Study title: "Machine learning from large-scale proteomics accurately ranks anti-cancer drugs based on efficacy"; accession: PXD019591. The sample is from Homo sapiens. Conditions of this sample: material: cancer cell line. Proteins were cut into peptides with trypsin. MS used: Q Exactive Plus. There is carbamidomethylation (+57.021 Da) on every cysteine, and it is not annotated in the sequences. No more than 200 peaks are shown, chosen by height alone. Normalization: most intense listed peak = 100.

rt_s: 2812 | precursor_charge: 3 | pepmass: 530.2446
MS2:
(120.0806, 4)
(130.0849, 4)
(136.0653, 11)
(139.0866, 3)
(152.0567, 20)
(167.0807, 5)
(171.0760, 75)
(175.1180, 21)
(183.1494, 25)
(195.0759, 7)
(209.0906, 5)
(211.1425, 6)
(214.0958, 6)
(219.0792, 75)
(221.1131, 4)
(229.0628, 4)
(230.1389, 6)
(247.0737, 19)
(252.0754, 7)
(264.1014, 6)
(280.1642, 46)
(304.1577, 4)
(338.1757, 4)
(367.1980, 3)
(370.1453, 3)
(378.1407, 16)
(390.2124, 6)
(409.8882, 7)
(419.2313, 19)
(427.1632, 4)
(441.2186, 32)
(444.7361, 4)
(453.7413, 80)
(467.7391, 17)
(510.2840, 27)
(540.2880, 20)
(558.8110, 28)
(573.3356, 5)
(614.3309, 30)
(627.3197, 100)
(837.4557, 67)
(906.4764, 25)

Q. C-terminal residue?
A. It is arginine (R).

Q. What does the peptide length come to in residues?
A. Its length is 13 residues.

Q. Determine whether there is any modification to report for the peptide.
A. Yes, this peptide has phosphorylation on S6.

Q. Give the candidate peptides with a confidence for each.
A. DMQPLS(+79.97)PISVHER (confident, 99%)

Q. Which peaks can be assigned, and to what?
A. y1 at 175.1180; y2 at 304.1577; y3 at 441.2186; y3++ at 221.1131; y4 at 540.2880; y5 at 627.3197; y7 at 837.4557; y7++ at 419.2313; b2 at 247.0737; y8-H3PO4 at 906.4764; y8-H3PO4++ at 453.7413; y9-H3PO4++ at 510.2840; y10-H3PO4++ at 558.8110; b2-H2O at 229.0628; a2 at 219.0792; int PL-CO at 183.1494; int PL at 211.1425; int PLS(+79.97) at 378.1407

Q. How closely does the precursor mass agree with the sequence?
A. That is an error of +0.2 ppm, since the calculated m/z is 530.2445.

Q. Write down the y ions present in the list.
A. y1, y2, y3, y4, y5 and y7.

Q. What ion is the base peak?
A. mz=627.3197; ion=y5; description=the last 5 residues (SVHER), charge 1+

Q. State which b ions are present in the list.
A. b2.